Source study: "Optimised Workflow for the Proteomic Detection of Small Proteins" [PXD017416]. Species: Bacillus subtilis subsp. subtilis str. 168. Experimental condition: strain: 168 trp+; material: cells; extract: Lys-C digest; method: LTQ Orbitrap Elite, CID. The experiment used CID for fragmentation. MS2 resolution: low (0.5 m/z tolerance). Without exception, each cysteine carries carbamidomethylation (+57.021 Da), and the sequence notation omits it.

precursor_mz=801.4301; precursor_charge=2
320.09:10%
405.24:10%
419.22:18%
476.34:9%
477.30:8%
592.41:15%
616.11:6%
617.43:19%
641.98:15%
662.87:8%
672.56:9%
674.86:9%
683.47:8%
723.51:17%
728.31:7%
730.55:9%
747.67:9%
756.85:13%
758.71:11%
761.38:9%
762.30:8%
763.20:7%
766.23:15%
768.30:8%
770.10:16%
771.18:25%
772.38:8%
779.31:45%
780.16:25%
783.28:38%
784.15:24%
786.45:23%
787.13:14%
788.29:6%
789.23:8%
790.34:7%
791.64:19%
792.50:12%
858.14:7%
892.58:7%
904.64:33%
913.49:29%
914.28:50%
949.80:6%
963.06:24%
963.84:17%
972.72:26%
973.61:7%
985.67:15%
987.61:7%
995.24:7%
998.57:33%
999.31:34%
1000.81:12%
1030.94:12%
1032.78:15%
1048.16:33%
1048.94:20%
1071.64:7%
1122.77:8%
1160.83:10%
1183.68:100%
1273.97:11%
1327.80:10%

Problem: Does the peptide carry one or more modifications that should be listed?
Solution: Yes, namely carbamylation on the N-terminus.

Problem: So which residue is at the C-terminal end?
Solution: The residue is lysine (K).

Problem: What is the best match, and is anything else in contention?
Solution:
1) [+43.0058]-LYVPVEQIDQVQK (prob. 85%)

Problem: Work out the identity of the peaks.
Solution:
m/z 1183.68: y_10
m/z 617.43: y_5
m/z 419.22: b_3
m/z 723.51: y_12++
m/z 641.98: y_11++
m/z 985.67: b_8
m/z 592.41: y_10++
m/z 320.09: b_2
m/z 1327.80: b_11
m/z 730.55: y_6
m/z 987.61: y_8

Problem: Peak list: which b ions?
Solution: b2, b3, b8 and b11.